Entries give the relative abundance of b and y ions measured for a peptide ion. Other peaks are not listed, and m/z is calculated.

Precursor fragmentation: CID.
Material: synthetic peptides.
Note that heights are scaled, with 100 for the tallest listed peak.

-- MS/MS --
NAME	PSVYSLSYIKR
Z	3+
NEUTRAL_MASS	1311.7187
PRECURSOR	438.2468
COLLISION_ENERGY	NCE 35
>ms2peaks
1029.5728: 2 "y8" | 1010.5193: 1 "b9" | 897.4352: 1 "b8" | 866.5094: 4 "y7" | 779.4774: 2 "y6" | 734.3719: 1 "b7"
666.3933: 16 "y5" | 647.3399: 2 "b6" | 608.3402: 100 "y10^2+" | 579.3613: 11 "y4" | 569.8108: 1 "b10^2+" | 564.8242: 44 "y9^2+"
534.2559: 5 "b5" | 515.2900: 34 "y8^2+" | 447.2238: 2 "b4" | 416.2980: 11 "y3" | 390.2423: 4 "y6^2+" | 333.7003: 15 "y5^2+"
303.2139: 6 "y2" | 290.1843: 7 "y4^2+" | 284.1605: 2 "b3" | 208.6526: 1 "y3^2+" | 185.0921: 6 "b2" | 175.1190: 3 "y1"

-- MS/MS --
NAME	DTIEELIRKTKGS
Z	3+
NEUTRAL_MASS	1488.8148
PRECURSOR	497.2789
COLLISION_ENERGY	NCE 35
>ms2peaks
1160.6633: 1 "y10" | 1098.6154: 1 "b9" | 1031.6207: 1 "y9" | 970.5204: 1 "b8" | 902.5782: 1 "y8" | 814.4193: 1 "b7"
789.4941: 1 "y7" | 701.3352: 1 "b6" | 692.8934: 13 "b12^2+" | 687.9012: 2 "y12^2+" | 676.4100: 1 "y6" | 664.3826: 2 "b11^2+"
637.3774: 100 "y11^2+" | 600.3351: 1 "b10^2+" | 588.2512: 1 "b5" | 580.8353: 72 "y10^2+" | 549.8113: 1 "b9^2+" | 520.3090: 2 "y5"
516.3140: 13 "y9^2+" | 485.7638: 14 "b8^2+" | 459.2086: 16 "b4" | 451.7927: 7 "y8^2+" | 395.2507: 4 "y7^2+" | 392.2140: 6 "y4"
338.7086: 2 "y6^2+" | 330.1660: 1 "b3" | 291.1663: 1 "y3" | 217.0819: 11 "b2" | 196.6106: 1 "y4^2+" | 163.0713: 1 "y2"
146.0868: 1 "y3^2+"

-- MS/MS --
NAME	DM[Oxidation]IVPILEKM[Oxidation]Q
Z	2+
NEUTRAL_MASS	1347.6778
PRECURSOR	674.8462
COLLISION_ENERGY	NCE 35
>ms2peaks
1233.6582: 1 "y10" | 1202.6160: 3 "b10" | 1086.6228: 3 "y9" | 1055.5806: 2 "b9" | 973.5387: 8 "y8" | 927.4856: 5 "b8"
874.4703: 100 "y7" | 798.4430: 4 "b7" | 777.4175: 1 "y6" | 685.3589: 2 "b6" | 664.3334: 7 "y5" | 617.3327: 1 "y10^2+"
601.8116: 2 "b10^2+" | 572.2748: 1 "b5" | 551.2494: 5 "y4" | 528.2939: 1 "b9^2+" | 487.2730: 1 "y8^2+" | 475.2221: 34 "b4"
437.7388: 1 "y7^2+" | 422.2068: 5 "y3" | 389.2124: 1 "y6^2+" | 376.1537: 30 "b3" | 294.1118: 1 "y2" | 263.0696: 12 "b2"

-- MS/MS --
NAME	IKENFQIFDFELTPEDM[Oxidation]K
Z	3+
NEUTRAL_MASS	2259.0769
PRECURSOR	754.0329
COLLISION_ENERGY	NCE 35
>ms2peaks
1625.8210: 1 "b13" | 1524.7733: 1 "b12" | 1411.6892: 4 "b11" | 1387.6086: 1 "y11" | 1282.6466: 2 "b10" | 1240.5402: 3 "y10"
1135.5782: 6 "b9" | 1125.5133: 3 "y9" | 1074.0037: 1 "y17^2+" | 1057.4930: 4 "b17^2+" | 1020.5513: 5 "b8" | 1009.9562: 2 "y16^2+"
978.4448: 8 "y8" | 945.4349: 1 "y15^2+" | 926.4618: 5 "b15^2+" | 873.4828: 10 "b7" | 849.4022: 25 "y7" | 814.8793: 10 "y13^2+"
813.4141: 46 "b13^2+" | 762.8903: 4 "b12^2+" | 760.3988: 7 "b6" | 736.3182: 57 "y6" | 706.3483: 31 "b11^2+" | 694.3079: 5 "y11^2+"
641.8270: 6 "b10^2+" | 635.2705: 100 "y5" | 632.3402: 7 "b5" | 620.7737: 1 "y10^2+" | 568.2928: 6 "b9^2+" | 563.2603: 6 "y9^2+"
538.2177: 2 "y4" | 510.7793: 1 "b8^2+" | 489.7260: 1 "y8^2+" | 485.2718: 1 "b4" | 437.2451: 1 "b7^2+" | 425.2048: 2 "y7^2+"
409.1751: 2 "y3" | 380.7030: 1 "b6^2+" | 371.2289: 1 "b3" | 368.6627: 2 "y6^2+" | 318.1389: 4 "y5^2+" | 316.6738: 1 "b5^2+"
294.1482: 4 "y2" | 243.1396: 1 "b4^2+" | 242.1863: 1 "b2"

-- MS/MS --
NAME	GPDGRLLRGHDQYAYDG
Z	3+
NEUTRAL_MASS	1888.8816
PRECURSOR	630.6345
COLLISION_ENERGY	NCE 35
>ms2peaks
1181.4971: 1 "y10" | 1174.6075: 1 "b11" | 1059.5807: 1 "b10" | 1025.3959: 1 "y9" | 968.3745: 1 "y8" | 922.5217: 1 "b9"
907.9321: 2 "b16^2+" | 868.4109: 1 "y15^2+" | 865.5002: 1 "b8" | 850.4186: 79 "b15^2+" | 831.3156: 1 "y7" | 810.8975: 3 "y14^2+"
782.3868: 1 "y13^2+" | 768.8870: 100 "b14^2+" | 733.3684: 23 "b13^2+" | 716.2886: 3 "y6" | 709.3992: 1 "b7" | 704.3362: 1 "y12^2+"
651.8367: 13 "b12^2+" | 596.3151: 2 "b6" | 591.2521: 1 "y10^2+" | 588.2300: 10 "y5" | 587.8074: 13 "b11^2+" | 530.2939: 5 "b10^2+"
513.2016: 37 "y9^2+" | 483.2310: 1 "b5" | 461.7645: 1 "b9^2+" | 433.2538: 1 "b8^2+" | 425.1667: 1 "y4" | 355.2032: 1 "b7^2+"
354.1296: 4 "y3" | 327.1299: 1 "b4" | 270.1085: 1 "b3" | 242.1192: 1 "b5^2+" | 191.0663: 2 "y2"

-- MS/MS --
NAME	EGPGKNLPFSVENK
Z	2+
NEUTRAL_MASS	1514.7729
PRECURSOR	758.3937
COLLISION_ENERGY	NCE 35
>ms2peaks
1386.7375: 1 "y13" | 1369.6747: 5 "b13" | 1329.7162: 1 "y12" | 1255.6317: 16 "b12" | 1232.6633: 3 "y11" | 1175.6418: 3 "y10"
1126.5891: 13 "b11" | 1047.5470: 50 "y9" | 1027.5208: 4 "b10" | 940.4887: 8 "b9" | 933.5040: 26 "y8" | 820.4199: 100 "y7"
793.4203: 2 "b8" | 723.3672: 7 "y6" | 696.3675: 23 "b7" | 693.8724: 84 "y13^2+" | 685.3409: 8 "b13^2+" | 665.3617: 49 "y12^2+"
628.3195: 2 "b12^2+" | 616.8353: 2 "y11^2+" | 588.3246: 5 "y10^2+" | 583.2834: 2 "b6" | 576.2988: 19 "y5" | 563.7982: 1 "b11^2+"
524.2771: 1 "y9^2+" | 514.2640: 1 "b10^2+" | 489.2667: 7 "y4" | 469.2405: 2 "b5" | 467.2556: 1 "y8^2+" | 410.7136: 1 "y7^2+"
397.2138: 1 "b8^2+" | 390.1983: 9 "y3" | 348.6874: 1 "b7^2+" | 341.1456: 1 "b4" | 284.1241: 1 "b3" | 261.1557: 13 "y2"

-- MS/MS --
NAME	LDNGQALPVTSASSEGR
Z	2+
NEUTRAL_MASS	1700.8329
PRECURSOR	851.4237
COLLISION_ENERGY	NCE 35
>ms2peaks
1527.7285: 1 "b16" | 1473.7292: 1 "y15" | 1470.7070: 1 "b15" | 1359.6863: 1 "y14" | 1341.6644: 1 "b14" | 1302.6648: 1 "y13"
1254.6324: 1 "b13" | 1174.6062: 11 "y12" | 1167.6005: 1 "b12" | 1103.5691: 17 "y11" | 1096.5634: 1 "b11" | 1009.5313: 1 "b10"
990.4850: 100 "y10" | 908.4836: 3 "b9" | 893.4323: 1 "y9" | 809.4152: 1 "b8" | 794.3639: 10 "y8" | 737.3682: 2 "y15^2+"
712.3624: 11 "b7" | 693.3162: 5 "y7" | 680.3468: 1 "y14^2+" | 651.8361: 1 "y13^2+" | 606.2842: 3 "y6" | 599.2784: 4 "b6"
552.2882: 1 "y11^2+" | 535.2471: 4 "y5" | 528.2413: 2 "b5" | 448.2150: 1 "y4" | 447.2198: 1 "y9^2+" | 400.1827: 1 "b4"
361.1830: 1 "y3" | 343.1612: 1 "b3"

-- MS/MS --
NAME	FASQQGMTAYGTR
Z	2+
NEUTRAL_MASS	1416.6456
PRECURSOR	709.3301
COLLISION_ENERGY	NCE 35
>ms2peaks
1270.5845: 1 "y12" | 1243.5413: 3 "b12" | 1199.5474: 11 "y11" | 1142.4935: 2 "b11" | 1112.5153: 6 "y10" | 1085.4720: 16 "b10"
984.4567: 56 "y9" | 922.4088: 12 "b9" | 856.3982: 100 "y8" | 851.3716: 7 "b8" | 799.3767: 18 "y7" | 750.3239: 12 "b7"
668.3362: 50 "y6" | 635.7959: 7 "y12^2+" | 619.2834: 4 "b6" | 600.2773: 57 "y11^2+" | 567.2885: 30 "y5" | 562.2620: 22 "b5"
556.7613: 8 "y10^2+" | 496.2514: 38 "y4" | 492.7320: 5 "y9^2+" | 434.2034: 8 "b4" | 428.7027: 1 "y8^2+" | 400.1920: 1 "y7^2+"
333.1881: 29 "y3" | 306.1448: 3 "b3" | 276.1666: 3 "y2" | 219.1128: 3 "b2"

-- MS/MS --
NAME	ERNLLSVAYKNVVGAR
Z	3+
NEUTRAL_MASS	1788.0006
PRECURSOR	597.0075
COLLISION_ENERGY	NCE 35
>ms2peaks
1387.7692: 1 "b12" | 1288.7008: 1 "b11" | 1276.7372: 1 "y12" | 1174.6578: 1 "b10" | 1163.6531: 1 "y11" | 1076.6211: 1 "y10"
1046.5629: 2 "b9" | 977.5527: 7 "y9" | 906.5156: 13 "y8" | 883.4996: 2 "b8" | 830.4863: 2 "y15^2+" | 812.4625: 2 "b7"
807.9517: 6 "b15^2+" | 772.4332: 8 "b14^2+" | 752.4357: 2 "y14^2+" | 743.4523: 28 "y7" | 713.3940: 2 "b6" | 695.4142: 11 "y13^2+"
694.3882: 10 "b12^2+" | 638.8723: 5 "y12^2+" | 626.3621: 3 "b5" | 615.3573: 100 "y6" | 587.8326: 9 "b10^2+" | 582.3302: 13 "y11^2+"
538.8142: 5 "y10^2+" | 513.2780: 4 "b4" | 501.3144: 30 "y5" | 489.2800: 10 "y9^2+" | 453.7614: 8 "y8^2+" | 442.2534: 4 "b8^2+"
402.2459: 32 "y4" | 400.1939: 3 "b3" | 372.2298: 10 "y7^2+" | 357.2007: 2 "b6^2+" | 313.6847: 2 "b5^2+" | 308.1823: 1 "y6^2+"
303.1775: 8 "y3" | 286.1510: 2 "b2" | 257.1426: 1 "b4^2+" | 251.1608: 1 "y5^2+" | 246.1561: 1 "y2" | 201.6266: 1 "y4^2+"
200.6006: 1 "b3^2+" | 175.1190: 4 "y1"

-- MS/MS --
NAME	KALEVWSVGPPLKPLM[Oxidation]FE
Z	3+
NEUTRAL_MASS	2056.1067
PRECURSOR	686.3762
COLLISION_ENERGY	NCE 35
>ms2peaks
1405.8202: 1 "b13" | 1330.7075: 1 "y12" | 1277.7252: 1 "b12" | 1243.6755: 1 "y11" | 1164.6411: 1 "b11" | 1144.6071: 3 "y10"
1087.5856: 6 "y9" | 1067.5884: 1 "b10" | 990.5328: 8 "y8" | 970.5356: 18 "b9" | 965.0132: 1 "y17^2+" | 955.5341: 27 "b17^2+"
929.4946: 1 "y16^2+" | 913.5142: 15 "b8" | 893.4801: 1 "y7" | 881.9999: 100 "b16^2+" | 872.9526: 1 "y15^2+" | 814.4457: 3 "b7"
780.3961: 4 "y6" | 758.8970: 3 "y13^2+" | 751.9401: 1 "b14^2+" | 727.4138: 3 "b6" | 703.4138: 5 "b13^2+" | 665.8574: 3 "y12^2+"
652.3011: 7 "y5" | 639.3663: 4 "b12^2+" | 622.3414: 3 "y11^2+" | 582.8242: 2 "b11^2+" | 572.8072: 15 "y10^2+" | 544.2964: 28 "y9^2+"
541.3344: 3 "b5" | 534.2979: 4 "b10^2+" | 495.7701: 1 "y8^2+" | 485.7715: 6 "b9^2+" | 457.2607: 1 "b8^2+" | 447.2437: 1 "y7^2+"
442.2660: 2 "b4" | 442.1642: 2 "y3" | 407.7265: 1 "b7^2+" | 364.2105: 1 "b6^2+" | 313.2234: 1 "b3" | 295.1288: 14 "y2"
271.1708: 1 "b5^2+" | 200.1394: 1 "b2"

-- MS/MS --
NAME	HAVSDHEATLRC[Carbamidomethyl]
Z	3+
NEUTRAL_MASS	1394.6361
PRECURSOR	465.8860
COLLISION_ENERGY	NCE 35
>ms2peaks
1088.4789: 1 "y9" | 1061.5011: 1 "b10" | 1001.4469: 1 "y8" | 948.4170: 1 "b9" | 886.4200: 1 "y7" | 847.3693: 1 "b8"
776.3322: 1 "b7" | 749.3610: 35 "y6" | 647.2896: 10 "b6" | 629.7959: 31 "y11^2+" | 620.3185: 97 "y5" | 609.3047: 12 "b11^2+"
594.2773: 35 "y10^2+" | 549.2814: 40 "y4" | 544.7431: 7 "y9^2+" | 531.2542: 3 "b10^2+" | 510.2307: 40 "b5" | 501.2271: 2 "y8^2+"
474.7121: 6 "b9^2+" | 448.2337: 17 "y3" | 443.7136: 21 "y7^2+" | 424.1883: 41 "b8^2+" | 395.2037: 1 "b4" | 388.6697: 100 "b7^2+"
375.1842: 20 "y6^2+" | 335.1496: 9 "y2" | 324.1484: 64 "b6^2+" | 310.6629: 19 "y5^2+" | 308.1717: 4 "b3" | 275.1443: 2 "y4^2+"
224.6205: 1 "y3^2+" | 209.1033: 23 "b2" | 198.1055: 1 "b4^2+" | 179.0485: 3 "y1" | 168.0784: 1 "y2^2+" | 154.5895: 1 "b3^2+"